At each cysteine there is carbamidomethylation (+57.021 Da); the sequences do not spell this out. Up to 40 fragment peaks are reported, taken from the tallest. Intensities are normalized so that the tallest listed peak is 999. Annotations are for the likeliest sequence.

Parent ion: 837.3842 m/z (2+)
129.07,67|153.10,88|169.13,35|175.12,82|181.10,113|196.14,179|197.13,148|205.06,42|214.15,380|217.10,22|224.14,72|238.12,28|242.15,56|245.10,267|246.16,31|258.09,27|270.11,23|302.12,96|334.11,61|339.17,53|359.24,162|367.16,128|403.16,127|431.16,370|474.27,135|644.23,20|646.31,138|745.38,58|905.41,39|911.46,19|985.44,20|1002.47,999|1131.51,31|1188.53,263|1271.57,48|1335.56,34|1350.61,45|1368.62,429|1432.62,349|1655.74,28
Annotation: {"y1+": 175.12, "internal-M[Oxidation]G": 205.06, "a2+": 214.15, "internal-PM[Oxidation]-CO": 217.10, "b2-H2O+": 224.14, "b2+": 242.15, "internal-PM[Oxidation]": 245.10, "y2+": 246.16, "internal-PC": 258.09, "internal-PM[Oxidation]G": 302.12, "internal-M[Oxidation]GE": 334.11, "y3+": 359.24, "internal-PM[Oxidation]GE": 431.16, "y4+": 474.27, "y6+": 646.31, "y7+": 745.38, "y8+": 905.41, "y9-NH3+": 985.44, "y9+": 1002.47, "y10+": 1131.51, "y11+": 1188.53, "y12-CH4SO+": 1271.57, "y12+": 1335.56, "y13-CH4SO+": 1368.62, "y13+": 1432.62}
Call: QIPM[Oxidation]GEPCVGDDIAR (prob. 0.99)
Modified residues: oxidation on M4
Chemical formula: C68H112N20O25S2
Calculated mass: 1672.7549 Da
Precursor error: -0.6 ppm
Cleavages seen: 12 of 14
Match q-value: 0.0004
Precursor neutral mass: 1672.754 Da
Residues the ladder does not order: Q1-I2, G10-D11

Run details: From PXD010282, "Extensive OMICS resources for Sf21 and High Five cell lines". Organisms in this study: Spodoptera frugiperda and Trichoplusia ni. Experimental condition: strain: Sf21; material: cells; extract: tryptic peptides, high pH reversed-phase prefractionated; method: MaxQuant Andromeda peak list, HCD FTMS. Cleavage enzyme: trypsin. These are deconvoluted peaks, so an ion of higher charge, the precursor included, can appear at its 1+ m/z.